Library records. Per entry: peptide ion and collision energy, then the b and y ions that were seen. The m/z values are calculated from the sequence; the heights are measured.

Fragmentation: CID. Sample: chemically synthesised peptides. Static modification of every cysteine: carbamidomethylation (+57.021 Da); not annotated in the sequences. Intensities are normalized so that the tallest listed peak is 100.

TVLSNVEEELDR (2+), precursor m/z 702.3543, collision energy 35
201.123 4 b2
290.146 7 y2
314.207 13 b3
401.239 9 b4
403.230 8 y3
502.238 3 y8(2+)
515.282 6 b5
532.273 15 y4
545.754 3 y9(2+)
602.296 100 y10(2+)
614.351 22 b6
651.830 7 y11(2+)
661.315 23 y5
743.393 4 b7
790.358 81 y6
872.436 7 b8
889.426 22 y7
1001.479 5 b9
1003.469 28 y8
1090.501 61 y9
1114.563 7 b10
1203.585 83 y10
1229.590 6 b11

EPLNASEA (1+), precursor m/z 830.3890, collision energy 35
454.230 8 b4
491.210 33 y5
525.267 42 b5
604.294 17 y6
612.299 25 b6
741.341 100 b7

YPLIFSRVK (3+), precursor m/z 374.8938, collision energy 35
147.113 9 y1
246.181 1 y2
261.123 8 b2
318.695 4 y5(2+)
431.779 34 y7(2+)
439.250 1 b7(2+)
480.305 100 y8(2+)
487.292 2 b4
488.784 2 b8(2+)
489.314 10 y4
636.383 9 y5
749.467 3 y6

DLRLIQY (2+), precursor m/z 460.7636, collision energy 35
182.081 52 y1
229.118 4 b2
306.197 1 b5(2+)
310.140 25 y2
346.708 24 y5(2+)
370.227 44 b6(2+)
385.219 5 b3
403.250 2 y6(2+)
423.224 5 y3
498.303 4 b4
536.308 4 y4
611.388 49 b5
692.409 10 y5
739.446 100 b6